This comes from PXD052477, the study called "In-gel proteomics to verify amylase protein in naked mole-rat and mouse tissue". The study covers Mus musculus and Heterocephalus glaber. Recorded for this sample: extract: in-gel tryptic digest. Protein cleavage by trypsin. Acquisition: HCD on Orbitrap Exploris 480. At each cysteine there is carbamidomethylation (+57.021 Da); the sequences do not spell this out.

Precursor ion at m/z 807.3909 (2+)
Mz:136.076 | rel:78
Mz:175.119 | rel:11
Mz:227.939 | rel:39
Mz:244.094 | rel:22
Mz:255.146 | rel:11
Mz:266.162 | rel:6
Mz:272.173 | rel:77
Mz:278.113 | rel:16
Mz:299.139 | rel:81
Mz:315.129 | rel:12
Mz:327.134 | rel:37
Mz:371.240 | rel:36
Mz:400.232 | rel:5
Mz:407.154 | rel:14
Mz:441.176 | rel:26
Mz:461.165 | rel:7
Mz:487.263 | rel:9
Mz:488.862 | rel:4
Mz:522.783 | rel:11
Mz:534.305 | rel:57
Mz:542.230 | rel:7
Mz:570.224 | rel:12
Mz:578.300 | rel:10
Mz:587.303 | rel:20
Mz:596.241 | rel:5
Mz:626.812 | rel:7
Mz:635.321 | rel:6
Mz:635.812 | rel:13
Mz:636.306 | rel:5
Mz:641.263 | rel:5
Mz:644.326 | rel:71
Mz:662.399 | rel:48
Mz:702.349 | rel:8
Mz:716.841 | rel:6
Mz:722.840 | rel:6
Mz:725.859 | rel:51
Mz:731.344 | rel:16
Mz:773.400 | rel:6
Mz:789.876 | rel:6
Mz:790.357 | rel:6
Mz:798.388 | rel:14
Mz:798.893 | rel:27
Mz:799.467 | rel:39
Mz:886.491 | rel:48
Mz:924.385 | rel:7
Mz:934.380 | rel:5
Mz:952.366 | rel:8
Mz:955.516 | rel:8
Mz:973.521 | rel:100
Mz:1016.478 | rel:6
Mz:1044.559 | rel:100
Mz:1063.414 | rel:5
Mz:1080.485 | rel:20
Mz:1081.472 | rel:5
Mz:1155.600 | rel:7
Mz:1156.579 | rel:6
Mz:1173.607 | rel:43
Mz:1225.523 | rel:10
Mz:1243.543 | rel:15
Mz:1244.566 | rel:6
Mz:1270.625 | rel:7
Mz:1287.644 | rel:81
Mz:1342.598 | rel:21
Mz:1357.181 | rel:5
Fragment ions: 175.119 (y1); 272.173 (y2); 371.240 (y3); 534.305 (y4); 662.399 (y5); 799.467 (y6); 400.232 (y6 2+); 886.491 (y7); 973.521 (y8); 487.263 (y8 2+); 1044.559 (y9); 522.783 (y9 2+); 1173.607 (y10); 587.303 (y10 2+); 1287.644 (y11); 644.326 (y11 2+); 725.859 (y12 2+); 327.134 (b2); 441.176 (b3); 570.224 (b4); 641.263 (b5); 1080.485 (b9); 1243.543 (b10); 1342.598 (b11); 255.146 (y2-NH3); 955.516 (y8-H2O); 1155.600 (y10-H2O); 1156.579 (y10-NH3); 578.300 (y10-H2O 2+); 1270.625 (y11-NH3); 635.321 (y11-H2O 2+); 635.812 (y11-NH3 2+); 934.380 (b8-H2O); 1225.523 (b10-H2O); 299.139 (a2); 798.388 (parent-H2O 2+); 244.094 (internal-NE); 266.162 (internal-HK); 278.113 (internal-YN); 315.129 (internal-NEA); 407.154 (internal-YNE); 136.076 (imm Y)
Suggested sequence: YYNEASSHKYVPR [very strong, 99%]
Calculated mass: 1612.7634 Da
Error: +2.4 ppm
Cleavages seen: 12 of 12
Taxon: Mus musculus
Termini: one end was not made by the enzyme